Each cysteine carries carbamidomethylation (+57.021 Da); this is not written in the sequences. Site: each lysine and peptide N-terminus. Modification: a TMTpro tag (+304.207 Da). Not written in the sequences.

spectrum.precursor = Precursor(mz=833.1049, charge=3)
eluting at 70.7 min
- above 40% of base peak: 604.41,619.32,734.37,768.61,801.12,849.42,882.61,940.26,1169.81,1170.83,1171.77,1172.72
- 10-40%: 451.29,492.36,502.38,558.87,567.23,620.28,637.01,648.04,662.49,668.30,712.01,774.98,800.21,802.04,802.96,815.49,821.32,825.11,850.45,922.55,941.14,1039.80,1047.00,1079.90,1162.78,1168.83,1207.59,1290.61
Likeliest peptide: DMKPENVLLDDLGNCR
Reliability: 0.99
Mods: only the fixed ones
Elemental formula: C93[13C]14H179N25[15N]4O34S2
Precursor error: -1.3 ppm
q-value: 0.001
Source protein: Rhodopsin kinase GRK7 (GRK7, Q8WTQ7)
Precursor neutral mass: 2496.293 Da
Fragment assignments:
y5+ 619.32
y6+ +D 734.37
y7+ +D 849.42
y15++ 1039.80
b3++ +DMK 492.36
b6++ +PEN 662.49
b7++ +V 712.01
b8++ +L 768.61
b9++ +L 825.11
b10++ +D 882.61
b11++ +D 940.26
y5+ isotope 620.28
y7+ isotope 850.45

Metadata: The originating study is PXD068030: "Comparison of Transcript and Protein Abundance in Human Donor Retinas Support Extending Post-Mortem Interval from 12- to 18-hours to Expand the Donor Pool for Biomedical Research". Sample origin: Homo sapiens. The sample: material: retina (macular punch inferior to fovea); mixed in multiplex: post-mortem interval 12 h and 18 h, 7 donors; fraction: high pH fraction 26% acetonitrile. The peptides come from proteins digested with trypsin. Setup: Orbitrap Eclipse, CID. Fragment masses are of low resolution, good to about 0.5 m/z.